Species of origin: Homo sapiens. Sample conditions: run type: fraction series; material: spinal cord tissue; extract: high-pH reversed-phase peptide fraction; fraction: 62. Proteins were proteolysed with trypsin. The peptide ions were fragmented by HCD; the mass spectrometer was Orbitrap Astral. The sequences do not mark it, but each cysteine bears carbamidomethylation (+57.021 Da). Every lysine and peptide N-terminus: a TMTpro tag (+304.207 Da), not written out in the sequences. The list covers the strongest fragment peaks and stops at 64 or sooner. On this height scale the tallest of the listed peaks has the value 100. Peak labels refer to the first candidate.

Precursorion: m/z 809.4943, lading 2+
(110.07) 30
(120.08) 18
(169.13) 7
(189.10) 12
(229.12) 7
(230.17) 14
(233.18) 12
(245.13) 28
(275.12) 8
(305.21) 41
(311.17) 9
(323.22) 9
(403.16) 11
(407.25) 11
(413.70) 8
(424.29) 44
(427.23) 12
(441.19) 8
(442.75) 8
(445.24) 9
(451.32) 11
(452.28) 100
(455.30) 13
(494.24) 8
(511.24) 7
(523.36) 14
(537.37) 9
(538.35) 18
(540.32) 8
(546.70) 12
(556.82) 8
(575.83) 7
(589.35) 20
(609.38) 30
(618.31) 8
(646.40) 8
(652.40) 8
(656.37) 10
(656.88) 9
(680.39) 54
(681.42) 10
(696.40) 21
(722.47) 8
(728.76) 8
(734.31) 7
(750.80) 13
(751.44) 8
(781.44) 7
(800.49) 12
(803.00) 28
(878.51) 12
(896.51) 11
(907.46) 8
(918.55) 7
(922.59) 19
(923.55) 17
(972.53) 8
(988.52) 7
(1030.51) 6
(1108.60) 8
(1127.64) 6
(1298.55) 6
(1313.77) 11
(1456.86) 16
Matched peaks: y1 +K at 451.32; y2 +S at 538.35; y3 +A at 609.38; y4 +L at 722.47; y6 +IS at 922.59; b1 +F at 452.28; b3 +PF at 696.40; b5 +IS at 896.51; b5-H2O at 878.51; a1 at 424.29; p-H2O^2 at 800.49; int PFIS at 445.24; F immonium at 120.08; intact tag at 305.21
Likeliest peptide: FPFISLASK, 99%
Theoretical neutral mass: 1616.9787 Da
Error: -2.9 ppm
Intensity explained: 38%
Bond coverage: 6 of 8
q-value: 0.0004
Protein: Signal-induced proliferation-associated 1-like protein 1 (SIPA1L1, O43166)
Taxon: Homo sapiens